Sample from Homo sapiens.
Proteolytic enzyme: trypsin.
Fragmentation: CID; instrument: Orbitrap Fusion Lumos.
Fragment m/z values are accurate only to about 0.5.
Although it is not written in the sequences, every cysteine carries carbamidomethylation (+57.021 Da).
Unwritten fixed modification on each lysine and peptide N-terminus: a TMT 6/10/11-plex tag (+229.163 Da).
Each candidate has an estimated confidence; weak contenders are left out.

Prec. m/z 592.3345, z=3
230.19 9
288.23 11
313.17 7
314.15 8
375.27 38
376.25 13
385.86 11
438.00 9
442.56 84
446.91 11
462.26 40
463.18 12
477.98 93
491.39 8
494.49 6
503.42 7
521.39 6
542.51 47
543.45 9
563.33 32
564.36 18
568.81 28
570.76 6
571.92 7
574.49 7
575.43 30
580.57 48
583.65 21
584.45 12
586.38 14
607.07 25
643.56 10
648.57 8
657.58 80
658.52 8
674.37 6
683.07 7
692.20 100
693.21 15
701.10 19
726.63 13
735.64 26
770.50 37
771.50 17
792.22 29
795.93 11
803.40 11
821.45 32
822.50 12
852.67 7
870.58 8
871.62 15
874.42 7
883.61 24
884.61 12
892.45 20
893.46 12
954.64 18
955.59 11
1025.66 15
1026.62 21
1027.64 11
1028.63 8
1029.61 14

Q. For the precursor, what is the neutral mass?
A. The calculation (m/z − 1.00728) × 3 returns 1773.982 Da.

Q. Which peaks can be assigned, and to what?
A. y2 at 288.23, y3 at 375.27, y4 at 462.26, y5 at 563.33, y7 at 821.45, y8 at 892.45, y8^2 at 446.91, y9^2 at 503.42, b5 at 770.50, b6 at 883.61, b6^2 at 442.56, b7 at 954.64, b7^2 at 477.98, b8^2 at 542.51, b9^2 at 607.07, b10^2 at 657.58, b11^2 at 701.10, y6-H2O at 674.37, y7-H2O at 803.40, y8-H2O at 874.42, y9-H2O^2 at 494.49, b10-H2O^2 at 648.57, b12-H2O^2 at 735.64, b11-H2O^2 or y6 at 692.20, parent-H2O^3 at 586.38, y3+i at 376.25, y4+i at 463.18, b5+i at 771.50, y7+i at 822.50, b6+i at 884.61, y8+i at 893.46, b7+i at 955.59

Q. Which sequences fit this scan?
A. ILGAWLAEETSSLR
P(correct): 99%